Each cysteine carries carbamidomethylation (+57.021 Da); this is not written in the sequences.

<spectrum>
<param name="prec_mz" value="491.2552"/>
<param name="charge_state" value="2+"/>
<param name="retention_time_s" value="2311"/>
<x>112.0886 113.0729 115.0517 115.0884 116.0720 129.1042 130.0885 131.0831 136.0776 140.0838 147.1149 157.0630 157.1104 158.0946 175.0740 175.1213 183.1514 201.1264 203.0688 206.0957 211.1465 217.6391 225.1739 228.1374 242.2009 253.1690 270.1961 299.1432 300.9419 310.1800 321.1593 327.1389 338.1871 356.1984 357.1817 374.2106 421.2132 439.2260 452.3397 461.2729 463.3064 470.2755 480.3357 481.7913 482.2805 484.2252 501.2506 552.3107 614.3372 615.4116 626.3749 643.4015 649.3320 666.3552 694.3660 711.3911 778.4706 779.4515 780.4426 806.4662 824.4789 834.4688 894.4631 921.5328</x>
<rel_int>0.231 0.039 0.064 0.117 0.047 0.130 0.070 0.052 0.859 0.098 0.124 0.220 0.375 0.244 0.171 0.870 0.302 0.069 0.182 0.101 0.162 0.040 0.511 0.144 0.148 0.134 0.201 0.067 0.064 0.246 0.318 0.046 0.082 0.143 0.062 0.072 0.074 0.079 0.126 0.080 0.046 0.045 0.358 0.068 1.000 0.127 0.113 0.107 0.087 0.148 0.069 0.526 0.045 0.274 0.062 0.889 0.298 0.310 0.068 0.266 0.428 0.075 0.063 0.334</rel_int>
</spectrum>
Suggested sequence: SDINLEYK
Conf.: confident
Runners-up: none in contention
Mods: none
Bonds covered: 7 of 7
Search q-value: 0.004
Specificity: one end was not made by the enzyme
Order not fixed by the main ion series: none
Interpreted peaks:
y1-H2O+	129.1042
y1-NH3+	130.0885
immonium Y	136.0776
y1+	147.1149
a2+	175.0740
b2+	203.0688
y2+	310.1800
y3-H2O+	421.2132
y3+	439.2260
y4+	552.3107
y5-NH3+	649.3320
y5+	666.3552
y7+	894.4631

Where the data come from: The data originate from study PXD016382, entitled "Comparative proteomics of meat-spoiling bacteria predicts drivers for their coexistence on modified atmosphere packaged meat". Conditions of this sample: material: bacterial cells; medium: meat simulation medium; time: exponential growth phase. The proteins were cleaved with trypsin. MS2 spectra: HCD, acquired on Q Exactive HF-X.